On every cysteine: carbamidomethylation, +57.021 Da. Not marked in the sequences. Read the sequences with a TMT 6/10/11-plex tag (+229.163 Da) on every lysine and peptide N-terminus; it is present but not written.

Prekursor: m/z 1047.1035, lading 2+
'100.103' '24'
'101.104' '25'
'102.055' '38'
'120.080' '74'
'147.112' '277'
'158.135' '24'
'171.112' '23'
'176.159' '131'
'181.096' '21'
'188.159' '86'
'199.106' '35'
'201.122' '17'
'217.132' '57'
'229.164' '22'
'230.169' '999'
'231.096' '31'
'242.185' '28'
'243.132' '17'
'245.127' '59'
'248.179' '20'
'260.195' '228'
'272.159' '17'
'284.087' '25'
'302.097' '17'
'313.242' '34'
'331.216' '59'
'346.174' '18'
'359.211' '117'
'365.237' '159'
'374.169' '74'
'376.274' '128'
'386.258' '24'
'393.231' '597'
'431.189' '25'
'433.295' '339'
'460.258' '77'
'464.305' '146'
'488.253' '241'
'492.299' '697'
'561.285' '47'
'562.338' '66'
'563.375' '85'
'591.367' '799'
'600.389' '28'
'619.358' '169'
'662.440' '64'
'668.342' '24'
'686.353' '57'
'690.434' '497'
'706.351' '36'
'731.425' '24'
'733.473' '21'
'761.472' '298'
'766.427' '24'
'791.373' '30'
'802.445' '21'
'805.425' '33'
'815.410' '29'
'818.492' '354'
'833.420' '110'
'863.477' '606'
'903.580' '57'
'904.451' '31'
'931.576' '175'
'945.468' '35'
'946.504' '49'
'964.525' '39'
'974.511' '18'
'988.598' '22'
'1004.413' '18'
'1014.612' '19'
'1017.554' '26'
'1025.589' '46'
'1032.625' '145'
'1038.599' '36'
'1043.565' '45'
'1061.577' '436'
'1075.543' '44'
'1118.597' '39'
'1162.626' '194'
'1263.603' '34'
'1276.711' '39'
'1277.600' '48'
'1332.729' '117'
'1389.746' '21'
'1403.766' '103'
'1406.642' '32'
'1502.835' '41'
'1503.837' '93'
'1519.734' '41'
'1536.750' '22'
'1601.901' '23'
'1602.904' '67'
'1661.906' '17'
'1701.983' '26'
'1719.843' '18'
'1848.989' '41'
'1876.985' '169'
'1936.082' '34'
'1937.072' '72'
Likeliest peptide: YVVVAGITPTPFGEGK
Reliability: 0.99
Competing matches: none close
Molecular formula: C93[13C]8H159N19[15N]2O26; Calculated monoisotopic mass: 2092.1974 Da; Precursor mass error: -2.4 ppm; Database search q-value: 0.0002; Protein's organism: Nematostella vectensis; Order taken from the database: none
Peak assignments:
- 102.055: E immonium
- 120.080: F immonium
- 171.112: int(VA)
- 181.096: int(TP-H2O)
- 199.106: int(TP)
- 217.132: int(PF-CO)
- 230.169: cleaved tag
- 245.127: int(PF)
- 272.159: int(GIT)
- 346.174: int(TPF)
- 365.237: a1
- 376.274: y1
- 393.231: b1
- 431.189: int(PFGE)
- 433.295: y2
- 464.305: a2
- 492.299: b2
- 562.338: y3
- 563.375: a3
- 591.367: b3
- 619.358: y4
- 662.440: a4
- 690.434: b4
- 733.473: a5
- 761.472: b5
- 766.427: y5
- 818.492: b6
- 863.477: y6
- 903.580: a7
- 931.576: b7
- 964.525: y7
- 1014.612: b8-H2O
- 1032.625: b8
- 1043.565: y8-H2O
- 1061.577: y8
- 1162.626: y9
- 1332.729: y11
- 1403.766: y12
- 1502.835: y13
- 1601.901: y14

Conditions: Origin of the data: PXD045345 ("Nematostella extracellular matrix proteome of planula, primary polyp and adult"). The biological material was derived from Nematostella vectensis. Sample details: material: decellularized mesoglea (extracellular matrix). The enzyme used for digestion was trypsin. Source instrument: Q Exactive.